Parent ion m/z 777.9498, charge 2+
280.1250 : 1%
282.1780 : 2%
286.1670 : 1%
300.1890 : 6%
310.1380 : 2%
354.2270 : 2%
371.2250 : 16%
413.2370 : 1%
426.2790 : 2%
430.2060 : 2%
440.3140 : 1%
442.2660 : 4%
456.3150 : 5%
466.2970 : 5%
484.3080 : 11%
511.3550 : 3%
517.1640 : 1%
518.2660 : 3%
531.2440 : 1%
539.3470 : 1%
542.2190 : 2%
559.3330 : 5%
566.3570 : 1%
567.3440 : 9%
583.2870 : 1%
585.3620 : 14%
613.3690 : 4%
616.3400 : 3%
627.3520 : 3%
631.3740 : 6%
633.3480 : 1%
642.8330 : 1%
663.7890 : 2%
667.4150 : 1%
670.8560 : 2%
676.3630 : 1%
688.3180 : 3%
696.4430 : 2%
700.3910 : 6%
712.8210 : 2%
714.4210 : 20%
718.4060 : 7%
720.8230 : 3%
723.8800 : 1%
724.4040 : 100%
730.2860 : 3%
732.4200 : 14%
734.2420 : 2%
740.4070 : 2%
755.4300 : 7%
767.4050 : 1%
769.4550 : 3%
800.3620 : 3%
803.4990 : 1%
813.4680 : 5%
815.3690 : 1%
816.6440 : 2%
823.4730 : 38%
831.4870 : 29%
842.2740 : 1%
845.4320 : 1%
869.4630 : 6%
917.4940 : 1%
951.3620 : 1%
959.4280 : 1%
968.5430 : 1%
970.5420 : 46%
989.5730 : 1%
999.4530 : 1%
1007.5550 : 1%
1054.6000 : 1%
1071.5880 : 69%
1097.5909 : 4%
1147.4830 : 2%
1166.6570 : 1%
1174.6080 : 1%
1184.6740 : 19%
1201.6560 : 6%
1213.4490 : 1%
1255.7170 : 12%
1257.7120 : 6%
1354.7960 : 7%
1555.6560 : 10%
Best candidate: SLVAITFVPNAAPVR
Certainty: 99%
Mods: none; Formula: C72H119N19O19; Monoisotopic mass: 1553.8930 Da; Precursor error: -5.1 ppm; Explained intensity: 75%; Bond coverage: 10 of 14; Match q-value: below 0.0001; Protein: Twinfilin (PDIGIT_LOCUS10484, A0A9W4XXA3); Observed mass: 1553.885 Da
Fragment assignments:
- y4, 442.2660
- y6 +NA, 627.3520
- y7 +P, 724.4040
- y8 +V, 823.4730
- y9 +F, 970.5420
- y10 +T, 1071.5880
- y12 +AI, 1255.7170
- y13 +V, 1354.7960
- b3 +SLV, 300.1890
- b4 +A, 371.2250
- b5 +I, 484.3080
- b6 +T, 585.3620
- b7 +F, 732.4200
- b8 +V, 831.4870
- b12, 1184.6740
- b3-H2O, 282.1780
- b5-H2O, 466.2970
- b6-H2O, 567.3440
- b7-H2O, 714.4210
- b8-H2O, 813.4680
- b12-H2O, 1166.6570
- a5, 456.3150
- a8, 803.4990

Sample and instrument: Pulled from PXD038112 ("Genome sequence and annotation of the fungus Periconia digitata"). Taxonomy: Periconia digitata. Experimental condition: strain: Y3 (CNCM I-4278); material: mycelium. The protease here was trypsin. For these measurements the instrument was timsTOF Pro.